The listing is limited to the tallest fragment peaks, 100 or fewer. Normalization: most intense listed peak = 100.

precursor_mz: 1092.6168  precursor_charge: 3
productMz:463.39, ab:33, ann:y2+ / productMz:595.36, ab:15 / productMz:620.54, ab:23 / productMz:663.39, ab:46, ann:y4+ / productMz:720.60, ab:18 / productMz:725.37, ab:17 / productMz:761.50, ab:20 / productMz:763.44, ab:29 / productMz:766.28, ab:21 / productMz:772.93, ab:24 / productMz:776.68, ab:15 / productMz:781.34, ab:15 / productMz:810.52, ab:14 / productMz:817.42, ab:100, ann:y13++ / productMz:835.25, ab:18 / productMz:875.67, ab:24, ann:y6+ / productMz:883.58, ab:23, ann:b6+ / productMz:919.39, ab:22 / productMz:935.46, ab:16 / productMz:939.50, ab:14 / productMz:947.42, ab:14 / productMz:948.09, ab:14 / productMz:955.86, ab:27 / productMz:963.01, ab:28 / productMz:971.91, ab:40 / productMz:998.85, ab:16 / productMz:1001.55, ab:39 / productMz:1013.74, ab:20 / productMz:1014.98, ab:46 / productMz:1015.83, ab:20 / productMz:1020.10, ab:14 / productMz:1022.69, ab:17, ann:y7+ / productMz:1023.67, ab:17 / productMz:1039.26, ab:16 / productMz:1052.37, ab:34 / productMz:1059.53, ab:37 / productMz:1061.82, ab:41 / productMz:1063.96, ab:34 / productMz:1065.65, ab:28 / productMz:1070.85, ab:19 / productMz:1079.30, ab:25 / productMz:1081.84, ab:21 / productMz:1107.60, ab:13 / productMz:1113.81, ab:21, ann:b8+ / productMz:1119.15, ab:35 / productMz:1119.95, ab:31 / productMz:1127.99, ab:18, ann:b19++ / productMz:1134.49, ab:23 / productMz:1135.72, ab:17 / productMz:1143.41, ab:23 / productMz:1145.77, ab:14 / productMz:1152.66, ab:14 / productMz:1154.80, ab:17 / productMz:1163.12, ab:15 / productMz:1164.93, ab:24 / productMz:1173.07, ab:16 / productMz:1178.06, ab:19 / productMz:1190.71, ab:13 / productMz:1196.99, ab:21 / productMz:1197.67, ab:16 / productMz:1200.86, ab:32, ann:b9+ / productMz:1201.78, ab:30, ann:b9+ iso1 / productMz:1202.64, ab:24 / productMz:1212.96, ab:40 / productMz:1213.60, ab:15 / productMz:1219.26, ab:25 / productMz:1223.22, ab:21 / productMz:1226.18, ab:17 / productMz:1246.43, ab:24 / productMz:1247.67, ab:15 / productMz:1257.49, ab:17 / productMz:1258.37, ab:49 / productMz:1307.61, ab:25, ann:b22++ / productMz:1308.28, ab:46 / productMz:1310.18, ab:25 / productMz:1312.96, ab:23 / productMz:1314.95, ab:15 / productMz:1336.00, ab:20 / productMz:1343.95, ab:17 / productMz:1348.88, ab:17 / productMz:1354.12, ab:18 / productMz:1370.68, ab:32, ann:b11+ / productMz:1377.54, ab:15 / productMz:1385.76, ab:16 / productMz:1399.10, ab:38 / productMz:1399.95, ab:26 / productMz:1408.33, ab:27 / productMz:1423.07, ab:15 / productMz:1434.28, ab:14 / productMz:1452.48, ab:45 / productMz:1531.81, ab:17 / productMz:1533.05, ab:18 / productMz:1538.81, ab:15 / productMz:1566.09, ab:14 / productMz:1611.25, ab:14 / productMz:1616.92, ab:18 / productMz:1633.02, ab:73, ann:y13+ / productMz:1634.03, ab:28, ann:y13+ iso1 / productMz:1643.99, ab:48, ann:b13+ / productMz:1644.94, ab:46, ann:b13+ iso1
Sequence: (tmt)-IEGQLLETSGLC(cam)IPANNTLFIVSISK(tmt) - 0.90
Modifications: a TMT 6/10/11-plex tag on the N-terminus, carbamidomethylation on C12 and a TMT 6/10/11-plex tag on K26; Elemental formula: C141[13C]8H249N33[15N]2O44S; Theoretical neutral mass: 3274.8252 Da; Matched intensity: 24%; Protein: Neurofibromin (NF1, P21359); Order not fixed by the main ion series: I1-L6, E7-T8, G10-L11, C12-I13, P14-L19, I21-V22, S23-I24, S25-K26

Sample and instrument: The specimen is from Homo sapiens. Proteins were digested with trypsin. The peptide ions were fragmented by CID; the mass spectrometer was Orbitrap Fusion. Fragment tolerance: 0.5 m/z.